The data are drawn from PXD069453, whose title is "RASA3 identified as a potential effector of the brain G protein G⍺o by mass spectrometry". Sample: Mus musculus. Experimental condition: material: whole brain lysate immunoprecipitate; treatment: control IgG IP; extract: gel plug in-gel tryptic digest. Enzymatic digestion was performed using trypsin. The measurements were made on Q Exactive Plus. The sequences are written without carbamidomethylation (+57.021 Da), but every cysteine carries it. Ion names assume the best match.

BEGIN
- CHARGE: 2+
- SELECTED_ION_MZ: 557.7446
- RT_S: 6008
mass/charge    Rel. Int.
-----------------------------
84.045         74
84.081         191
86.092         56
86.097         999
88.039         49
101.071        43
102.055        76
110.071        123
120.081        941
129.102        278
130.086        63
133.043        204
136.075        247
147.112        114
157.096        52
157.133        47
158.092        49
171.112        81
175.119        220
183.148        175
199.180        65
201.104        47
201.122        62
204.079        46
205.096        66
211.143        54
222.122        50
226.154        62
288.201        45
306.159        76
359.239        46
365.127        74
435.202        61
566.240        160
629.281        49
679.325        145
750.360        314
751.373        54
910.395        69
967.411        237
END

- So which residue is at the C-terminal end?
  Arginine (R)

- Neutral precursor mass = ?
  1113.475 Da, calculated as (m/z − 1.00728) × 2.

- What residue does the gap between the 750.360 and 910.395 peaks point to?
  Observed 160.035, residue mass 160.031, matched to cysteine (C) with carbamidomethylation.

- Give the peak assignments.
  175.119 → y1 +R
306.159 → y2 +M
435.202 → y3 +E
566.240 → y4 +M
679.325 → y5 +L
750.360 → y6 +A
910.395 → y7 +C
967.411 → y8 +G
205.096 → b2 +FG
365.127 → b3 +C
158.092 → y1-NH3
84.045 → E-H2O immonium
86.097 → L/I immonium
102.055 → E immonium
120.081 → F immonium
133.043 → C(cam) immonium

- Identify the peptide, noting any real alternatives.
  FGCALMEMR
P(correct): 0.99

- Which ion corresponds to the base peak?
  The m/z 86.097 peak is L/I immonium, meaning the immonium ion of leucine or isoleucine.

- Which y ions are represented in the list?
  y1, y2, y3, y4, y5, y6, y7 and y8.

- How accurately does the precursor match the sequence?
  -2.1 ppm, based on a calculated m/z of 557.7457.